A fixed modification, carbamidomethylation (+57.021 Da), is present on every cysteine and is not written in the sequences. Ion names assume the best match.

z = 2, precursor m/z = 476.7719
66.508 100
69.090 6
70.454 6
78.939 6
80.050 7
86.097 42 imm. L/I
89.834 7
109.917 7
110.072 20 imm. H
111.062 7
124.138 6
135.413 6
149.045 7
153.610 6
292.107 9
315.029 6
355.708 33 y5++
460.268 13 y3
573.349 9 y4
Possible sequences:
  IEHIWVR | 0.99
PTMs: none
Molecular formula: C45H69N13O10
Calculated mass: 951.5290 Da
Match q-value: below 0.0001
Protein's organism: Nitrososphaera viennensis
Residues whose order the peaks leave open: I1-E2, W5-R7

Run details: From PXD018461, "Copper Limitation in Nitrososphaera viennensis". Sample origin: Nitrososphaera viennensis EN76. Recorded for this sample: strain: EN76; material: cells; treatment: copper limitation (TETA chelator); time: 13 days; extract: TRIzol protein extract. Cleaved with trypsin. Instrument used: Q Exactive Plus. These are deconvoluted peaks, so an ion of higher charge, the precursor included, can appear at its 1+ m/z.